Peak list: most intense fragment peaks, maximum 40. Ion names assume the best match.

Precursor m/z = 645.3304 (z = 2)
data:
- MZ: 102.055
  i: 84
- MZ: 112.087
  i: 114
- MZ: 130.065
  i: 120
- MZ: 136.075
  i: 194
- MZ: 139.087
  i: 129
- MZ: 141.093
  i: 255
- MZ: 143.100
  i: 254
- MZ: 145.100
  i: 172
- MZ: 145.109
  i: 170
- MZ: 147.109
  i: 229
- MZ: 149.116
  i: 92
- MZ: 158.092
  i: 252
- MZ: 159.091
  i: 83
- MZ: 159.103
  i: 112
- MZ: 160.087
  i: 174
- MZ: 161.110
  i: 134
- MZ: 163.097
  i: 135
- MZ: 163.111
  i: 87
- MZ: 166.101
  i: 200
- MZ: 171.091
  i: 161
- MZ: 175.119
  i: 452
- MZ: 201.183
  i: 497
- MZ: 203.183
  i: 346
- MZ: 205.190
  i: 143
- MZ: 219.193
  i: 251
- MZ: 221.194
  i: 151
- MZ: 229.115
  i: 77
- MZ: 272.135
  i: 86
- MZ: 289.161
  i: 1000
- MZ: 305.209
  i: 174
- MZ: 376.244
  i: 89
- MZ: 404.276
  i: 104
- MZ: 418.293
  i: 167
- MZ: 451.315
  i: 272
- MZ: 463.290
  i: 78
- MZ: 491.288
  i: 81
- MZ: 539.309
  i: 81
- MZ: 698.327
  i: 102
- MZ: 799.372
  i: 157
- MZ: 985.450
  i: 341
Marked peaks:
ion	m/z
y1 +R	175.119
y3 +GG	289.161
y6 +FFD	698.327
y7 +T	799.372
b1 +(+304.21)-W	491.288
y1-NH3	158.092
y3-NH3	272.135
Imm-R-NH3	112.087
Imm-W	159.091
Match: (+304.21)-WTFFDGGR
Assignment confidence: 0.90
Calculated monoisotopic mass: 1288.6507 Da; Precursor error: -3.5 ppm; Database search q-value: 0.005; Protein match: Outer membrane efflux protein (MAE_14730, B0JUA7); Protein positions: 385-392; Species: Microcystis aeruginosa; Observed mass: 1288.646 Da; Order not shown by the fragments: F3-D5

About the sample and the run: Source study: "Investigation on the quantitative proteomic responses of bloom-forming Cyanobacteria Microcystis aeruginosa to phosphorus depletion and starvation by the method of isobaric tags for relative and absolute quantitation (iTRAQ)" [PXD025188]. organism=Microcystis aeruginosa. Sample details: strain: FACHB-905; material: cells; medium: BG-11 with varied phosphorus; time: 7 days; mixed conditions: phosphorus 5.4 mg/L (2 replicates), 0.054 mg/L (3 replicates), 0 mg/L (3 replicates); fraction: SCX fraction 7. Peptides were generated by digestion with trypsin. MS instrument: Q Exactive HF | fragmentation: HCD.